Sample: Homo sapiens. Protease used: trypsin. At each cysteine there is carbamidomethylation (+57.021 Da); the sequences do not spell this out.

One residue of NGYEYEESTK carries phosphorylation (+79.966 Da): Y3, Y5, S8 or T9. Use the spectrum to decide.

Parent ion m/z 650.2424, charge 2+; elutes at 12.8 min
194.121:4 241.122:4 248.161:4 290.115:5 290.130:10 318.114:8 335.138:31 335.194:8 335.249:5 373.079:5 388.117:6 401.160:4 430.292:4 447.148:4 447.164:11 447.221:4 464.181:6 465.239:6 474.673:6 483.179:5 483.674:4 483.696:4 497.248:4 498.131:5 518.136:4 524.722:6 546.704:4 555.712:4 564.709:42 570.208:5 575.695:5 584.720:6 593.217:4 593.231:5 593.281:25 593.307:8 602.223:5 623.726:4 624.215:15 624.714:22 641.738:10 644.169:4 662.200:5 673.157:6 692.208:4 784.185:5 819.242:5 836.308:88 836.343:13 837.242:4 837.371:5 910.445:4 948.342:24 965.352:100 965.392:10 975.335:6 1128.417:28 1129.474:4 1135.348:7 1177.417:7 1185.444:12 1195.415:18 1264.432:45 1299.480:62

Judged by b3 at 335.138, y6 at 836.308 and y7 at 965.352, the fit is to Y5 and not to Y3. A modification at Y5 accounts for y3 at 335.194 and y5 at 593.281, whereas one at S8 does not. When tested against y2 at 248.161, y3 at 335.194 and y5 at 593.281, the placement at Y5 holds and the placement at T9 does not. Y5 bears the modification, and the peptide is NGYEY[Phospho]EESTK.

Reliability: confident
Peak annotations: 248.161 [y2]; 318.114 [b3-NH3]; 335.138 [b3]; 335.194 [y3]; 373.079 [internal-EY[Phospho]]; 447.148 [b4-NH3]; 464.181 [b4]; 474.673 [y7-NH3²⁺]; 483.179 [y7²⁺]; 555.712 [y8-H2O²⁺]; 564.709 [y8²⁺]; 593.217 [y9²⁺]; 593.281 [y5]; 641.738 [precursor-NH3²⁺]; 836.308 [y6]; 948.342 [y7-NH3]; 965.352 [y7]; 1128.417 [y8]; 1135.348 [b9-H2O]; 1185.444 [y9]; 1299.480 [precursor]